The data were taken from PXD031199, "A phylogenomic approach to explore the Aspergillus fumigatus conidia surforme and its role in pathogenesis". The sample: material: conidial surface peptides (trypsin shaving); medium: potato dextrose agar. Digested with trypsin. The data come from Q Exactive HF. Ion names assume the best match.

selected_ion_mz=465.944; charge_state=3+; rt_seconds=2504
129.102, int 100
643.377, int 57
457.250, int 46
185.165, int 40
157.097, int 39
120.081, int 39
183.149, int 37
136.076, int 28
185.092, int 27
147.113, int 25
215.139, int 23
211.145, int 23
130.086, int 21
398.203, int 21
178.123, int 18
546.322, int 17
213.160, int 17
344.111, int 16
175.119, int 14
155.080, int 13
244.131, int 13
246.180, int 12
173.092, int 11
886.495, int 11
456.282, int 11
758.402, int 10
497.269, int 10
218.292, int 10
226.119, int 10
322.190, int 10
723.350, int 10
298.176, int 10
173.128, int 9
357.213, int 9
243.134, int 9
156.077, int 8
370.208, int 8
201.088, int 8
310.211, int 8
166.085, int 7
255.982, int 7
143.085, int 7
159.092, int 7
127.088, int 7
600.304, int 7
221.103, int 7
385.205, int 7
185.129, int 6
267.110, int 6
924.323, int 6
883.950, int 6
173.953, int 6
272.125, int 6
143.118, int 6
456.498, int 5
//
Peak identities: 147.113 -> y1; 246.180 -> y2; 173.128 -> y3++; 546.322 -> y6; 643.377 -> y7; 322.190 -> y7++; 758.402 -> y8; 886.495 -> y9; 185.092 -> b2; 298.176 -> b3; 129.102 -> y1-H2O; 130.086 -> y1-NH3; 157.097 -> a2; 226.119 -> internal SGV-H2O; 244.131 -> internal SGV; 310.211 -> internal PIV; 357.213 -> internal IKD; 398.203 -> internal KDPG; 456.282 -> internal VIKD; 497.269 -> internal PGSGVV
Plausible peptides:
#1 SPIVIKDPGSGVVK, confident
Molecular formula: C63H110N16O19 | Calculated monoisotopic mass: 1394.8133 Da | Bond coverage: 9 of 13 | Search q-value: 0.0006 | Precursor neutral mass: 1394.810 Da | Order not fixed by the main ion series: S1-P2, V4-I5, G9-G11